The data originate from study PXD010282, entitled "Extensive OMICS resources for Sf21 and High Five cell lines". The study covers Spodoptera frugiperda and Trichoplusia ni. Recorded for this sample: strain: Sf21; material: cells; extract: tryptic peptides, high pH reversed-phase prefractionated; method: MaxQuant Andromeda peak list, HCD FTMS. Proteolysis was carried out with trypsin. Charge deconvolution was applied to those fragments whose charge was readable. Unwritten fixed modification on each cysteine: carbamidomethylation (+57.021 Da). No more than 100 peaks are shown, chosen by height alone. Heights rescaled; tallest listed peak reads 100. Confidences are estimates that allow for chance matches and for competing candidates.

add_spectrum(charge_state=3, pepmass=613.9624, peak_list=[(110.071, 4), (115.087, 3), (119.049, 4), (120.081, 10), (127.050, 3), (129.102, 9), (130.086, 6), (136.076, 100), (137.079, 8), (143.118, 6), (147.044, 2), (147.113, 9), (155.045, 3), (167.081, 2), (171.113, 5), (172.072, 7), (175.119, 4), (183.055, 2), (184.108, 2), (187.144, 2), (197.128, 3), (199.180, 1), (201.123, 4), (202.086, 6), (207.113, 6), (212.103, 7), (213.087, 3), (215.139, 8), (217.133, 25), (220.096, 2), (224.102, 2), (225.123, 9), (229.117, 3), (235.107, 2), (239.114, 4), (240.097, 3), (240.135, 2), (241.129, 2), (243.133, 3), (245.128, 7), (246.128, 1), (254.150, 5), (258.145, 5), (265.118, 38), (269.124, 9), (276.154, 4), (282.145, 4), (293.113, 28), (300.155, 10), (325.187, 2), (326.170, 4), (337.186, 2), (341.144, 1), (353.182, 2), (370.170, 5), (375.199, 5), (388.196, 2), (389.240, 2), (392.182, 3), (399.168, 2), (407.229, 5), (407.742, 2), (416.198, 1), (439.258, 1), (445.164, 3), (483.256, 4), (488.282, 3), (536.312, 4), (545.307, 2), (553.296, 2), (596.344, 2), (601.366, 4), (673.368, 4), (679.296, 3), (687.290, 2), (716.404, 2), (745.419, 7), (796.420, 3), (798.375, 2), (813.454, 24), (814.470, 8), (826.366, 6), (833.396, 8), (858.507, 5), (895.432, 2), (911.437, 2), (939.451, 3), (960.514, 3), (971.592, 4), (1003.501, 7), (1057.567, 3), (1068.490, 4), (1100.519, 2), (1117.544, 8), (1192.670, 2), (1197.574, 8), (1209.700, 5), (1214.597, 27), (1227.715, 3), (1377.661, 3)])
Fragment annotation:
imm H: 110.07
imm F: 120.08
y1-H2O: 129.10
y1-NH3: 130.09
imm Y: 136.08
imm Y M+1: 137.08
internal VA-CO: 143.12
y1: 147.11
internal VA: 171.11
internal NG: 172.07
internal PN-CO: 184.11
internal EV-CO: 201.12
internal AY-CO: 207.11
internal PN: 212.10
internal LE-CO: 215.14
internal LE-H2O: 225.12
internal EV: 229.12
internal AY: 235.11
internal LE: 243.13
y2-H2O: 258.15
a2: 265.12
internal PNG: 269.12
y2: 276.15
internal EVA-H2O: 282.15
b2: 293.11
internal EVA: 300.16
y5^2: 337.19
y3: 389.24
b3: 392.18
internal CHF: 445.16
y4: 536.31
y5: 673.37
internal PNGICH: 679.30
y6: 833.40
y8: 1003.50
y9-NH3: 1100.52
y9: 1117.54
y10-NH3: 1197.57
y10: 1214.60
y11: 1377.66
Top hit: YEVAYPNGICHFLEK
Confidence in the match: 99%
PTMs: only the fixed ones
Calculated monoisotopic mass: 1838.8662 Da
Error: -0.4 ppm
Matched intensity: 63%
Bond coverage: 12 of 14
Order taken from the database: Y1-E2, G8-I9